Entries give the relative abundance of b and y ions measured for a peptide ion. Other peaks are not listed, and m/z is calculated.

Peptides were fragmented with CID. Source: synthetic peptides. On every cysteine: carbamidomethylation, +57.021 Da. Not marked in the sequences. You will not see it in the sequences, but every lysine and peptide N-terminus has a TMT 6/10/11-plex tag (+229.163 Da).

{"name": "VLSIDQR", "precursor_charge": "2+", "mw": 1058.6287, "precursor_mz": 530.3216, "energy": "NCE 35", "mass_to_charge": [175.119, 303.178, 329.239, 442.323, 618.321, 642.439, 731.405, 757.466, 885.524], "height": [2, 93, 6, 5, 1, 4, 4, 100, 2], "label": ["y1", "y2", "b1", "b2", "y5", "b4", "y6", "b5", "b6"]}

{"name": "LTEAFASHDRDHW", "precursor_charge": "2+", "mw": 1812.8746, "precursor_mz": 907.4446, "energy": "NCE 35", "mass_to_charge": [342.156, 343.254, 444.302, 457.183, 512.223, 543.793, 573.345, 585.757, 613.284, 621.276, 644.382, 679.357, 728.311, 736.870, 791.450, 805.400, 862.487, 865.370, 949.519, 952.402, 1023.439, 1086.578, 1170.508, 1201.605, 1241.545, 1357.706, 1370.587, 1471.635, 1472.733], "height": [3, 8, 5, 1, 2, 3, 20, 1, 27, 3, 13, 4, 14, 100, 44, 74, 20, 17, 8, 7, 9, 4, 9, 30, 16, 2, 4, 7, 16], "label": ["y2", "b1", "b2", "y3", "y8++", "b8++", "b3", "y9++", "y4", "y10++", "b4", "b10++", "y5", "b11++", "b5", "b12++", "b6", "y6", "b7", "y7", "y8", "b8", "y9", "b9", "y10", "b10", "y11", "y12", "b11"]}

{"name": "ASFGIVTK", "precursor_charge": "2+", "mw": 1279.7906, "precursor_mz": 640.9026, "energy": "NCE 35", "mass_to_charge": [301.207, 376.276, 388.239, 447.287, 477.323, 490.803, 535.308, 576.392, 592.329, 689.476, 705.413, 746.497, 804.482, 893.566, 905.529, 980.598], "height": [40, 62, 54, 21, 97, 2, 54, 100, 63, 27, 95, 90, 64, 53, 33, 83], "label": ["b1", "y1", "b2", "y6++", "y2", "y7++", "b3", "y3", "b4", "y4", "b5", "y5", "b6", "y6", "b7", "y7"]}